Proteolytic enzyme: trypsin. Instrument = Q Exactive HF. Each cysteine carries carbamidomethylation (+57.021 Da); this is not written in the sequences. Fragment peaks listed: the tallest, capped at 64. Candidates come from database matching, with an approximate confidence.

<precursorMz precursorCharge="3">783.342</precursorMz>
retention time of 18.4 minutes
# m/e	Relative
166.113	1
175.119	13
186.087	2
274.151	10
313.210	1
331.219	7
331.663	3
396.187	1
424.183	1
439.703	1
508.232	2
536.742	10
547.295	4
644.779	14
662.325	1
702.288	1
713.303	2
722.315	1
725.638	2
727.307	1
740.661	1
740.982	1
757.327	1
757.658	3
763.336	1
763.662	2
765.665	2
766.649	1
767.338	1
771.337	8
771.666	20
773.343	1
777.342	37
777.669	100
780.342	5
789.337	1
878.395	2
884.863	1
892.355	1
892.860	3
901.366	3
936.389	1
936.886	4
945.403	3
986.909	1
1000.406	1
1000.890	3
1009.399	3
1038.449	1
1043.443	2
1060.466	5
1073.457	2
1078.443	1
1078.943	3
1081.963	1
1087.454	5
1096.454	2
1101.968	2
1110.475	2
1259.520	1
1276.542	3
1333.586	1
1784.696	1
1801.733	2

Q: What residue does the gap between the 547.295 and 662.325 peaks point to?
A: The residue matching the gap of 115.030 is aspartate (D), residue mass 115.027.

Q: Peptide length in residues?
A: It contains 21 residues.

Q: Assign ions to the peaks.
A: 166.113 [y2^2], 175.119 [y1], 186.087 [b2], 274.151 [y4^2], 313.210 [y2-18], 331.219 [y2], 331.663 [y5^2], 396.187 [y6^2], 439.703 [y7^2], 508.232 [y8^2], 536.742 [y9^2], 547.295 [y4], 644.779 [y11^2], 662.325 [y5], 702.288 [y12^2], 727.307 [b14-17^2], 777.342 [precursor-18^3], 777.669 [precursor-17^3], 780.342 [y13^2], 789.337 [b8], 878.395 [y7], 892.355 [b17-18^2], 892.860 [b17-17^2], 901.366 [b17^2], 936.389 [y16-18^2], 936.886 [y16-17^2], 945.403 [y16^2], 1000.406 [b19-18^2], 1000.890 [b19-17^2], 1009.399 [b19^2], 1038.449 [y18^2], 1043.443 [b10-17], 1060.466 [b10], 1073.457 [y19-17^2], 1078.443 [b20-18^2], 1078.943 [b20-17^2], 1081.963 [y19^2], 1087.454 [b20^2], 1101.968 [y20-17^2], 1110.475 [y20^2], 1259.520 [b12-17], 1276.542 [b12], 1784.696 [b17-17], 1801.733 [b17]

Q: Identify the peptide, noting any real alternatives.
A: QGSSVSQDRDSEGHSEDSERR
Confidence in the match: 99%

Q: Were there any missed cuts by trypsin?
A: 2 in total, after R9 and R20.

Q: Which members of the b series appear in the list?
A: b2, b8, b10, b12, b17, b19 and b20.